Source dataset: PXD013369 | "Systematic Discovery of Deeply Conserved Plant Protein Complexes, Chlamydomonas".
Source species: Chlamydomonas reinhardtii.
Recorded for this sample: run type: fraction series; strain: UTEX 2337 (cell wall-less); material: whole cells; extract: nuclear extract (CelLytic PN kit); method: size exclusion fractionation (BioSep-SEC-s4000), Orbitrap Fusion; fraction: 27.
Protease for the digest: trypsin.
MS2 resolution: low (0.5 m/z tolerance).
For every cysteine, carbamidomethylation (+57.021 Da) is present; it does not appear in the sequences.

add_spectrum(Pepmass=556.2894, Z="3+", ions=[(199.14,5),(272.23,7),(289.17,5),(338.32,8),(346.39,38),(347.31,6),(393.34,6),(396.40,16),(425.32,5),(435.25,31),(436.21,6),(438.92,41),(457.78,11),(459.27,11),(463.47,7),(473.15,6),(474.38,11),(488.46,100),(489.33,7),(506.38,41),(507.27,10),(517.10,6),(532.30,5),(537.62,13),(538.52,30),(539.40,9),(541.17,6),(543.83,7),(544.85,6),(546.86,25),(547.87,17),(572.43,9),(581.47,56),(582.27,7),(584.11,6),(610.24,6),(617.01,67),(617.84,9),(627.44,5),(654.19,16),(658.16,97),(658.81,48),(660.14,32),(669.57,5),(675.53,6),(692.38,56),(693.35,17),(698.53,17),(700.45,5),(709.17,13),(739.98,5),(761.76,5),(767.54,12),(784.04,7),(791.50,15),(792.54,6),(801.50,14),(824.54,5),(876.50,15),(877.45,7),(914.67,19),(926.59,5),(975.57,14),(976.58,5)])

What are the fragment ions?
272.23 [y2], 393.34 [b4], 396.40 [y6^2], 435.25 [y3], 436.21 [y3 isotope], 438.92 [b8^2], 488.46 [b9^2], 506.38 [y4 or b5], 572.43 [b10-18^2 or y9-18^2], 581.47 [y9^2 or b10^2], 617.01 [b11^2], 692.38 [y5], 693.35 [y5 isotope], 698.53 [b12^2], 791.50 [y6], 792.54 [y6 isotope], 876.50 [b8], 877.45 [b8 isotope], 975.57 [b9], 976.58 [b9 isotope]

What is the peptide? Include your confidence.
THGPLPCIVWAYPR, confident

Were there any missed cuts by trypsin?
None were missed.

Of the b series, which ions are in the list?
b4, b8, b9, b11 and b12.

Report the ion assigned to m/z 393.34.
The ion b4 gives the peak at m/z 393.34; it corresponds to the first 4 residues (THGP), charge 1+.

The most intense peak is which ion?
For m/z 488.46, the assignment is b9^2: the first 9 residues (THGPLPCIV), charge 2+.